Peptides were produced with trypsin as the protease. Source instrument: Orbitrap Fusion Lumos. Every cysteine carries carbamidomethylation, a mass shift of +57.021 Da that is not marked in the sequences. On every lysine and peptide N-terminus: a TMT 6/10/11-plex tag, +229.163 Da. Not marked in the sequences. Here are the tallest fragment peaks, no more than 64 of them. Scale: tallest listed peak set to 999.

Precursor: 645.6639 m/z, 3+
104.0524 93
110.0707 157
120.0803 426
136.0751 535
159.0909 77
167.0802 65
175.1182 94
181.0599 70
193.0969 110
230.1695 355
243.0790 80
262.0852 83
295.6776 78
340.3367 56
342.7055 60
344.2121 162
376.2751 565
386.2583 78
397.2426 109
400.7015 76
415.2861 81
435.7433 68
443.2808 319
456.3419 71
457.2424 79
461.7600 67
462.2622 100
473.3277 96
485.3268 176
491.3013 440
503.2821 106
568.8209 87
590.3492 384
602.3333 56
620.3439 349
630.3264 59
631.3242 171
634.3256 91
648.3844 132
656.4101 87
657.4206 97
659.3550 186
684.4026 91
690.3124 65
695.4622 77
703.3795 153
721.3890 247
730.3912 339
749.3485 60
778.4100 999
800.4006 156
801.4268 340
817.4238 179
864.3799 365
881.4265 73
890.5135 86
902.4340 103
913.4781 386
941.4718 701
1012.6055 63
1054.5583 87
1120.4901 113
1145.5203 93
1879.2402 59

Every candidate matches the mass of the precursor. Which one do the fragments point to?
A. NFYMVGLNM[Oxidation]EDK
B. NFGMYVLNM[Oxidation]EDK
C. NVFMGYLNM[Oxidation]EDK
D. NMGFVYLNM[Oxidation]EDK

Candidate C, NVFMGYLNM[Oxidation]EDK. Series b and y, matched ions: 7 for A, 7 for B, 11 for C and 8 for D.

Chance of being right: 0.99
Peak labels: imm(M) (104.05) | imm(F) (120.08) | imm(Y) (136.08) | cleaved tag (230.17) | int NM[Oxidation] (262.09) | b1 (344.21) | y1 (376.28) | a2 (415.29) | b2 (443.28) | y2 (491.30) | b3 (590.35) | y3-18 (602.33) | y3 (620.34) | b4-18 (703.38) | b4 (721.39) | b5 (778.41) | y5-64 (817.42) | y5 (881.43) | a6 (913.48) | b6 (941.47) | b7 (1054.56)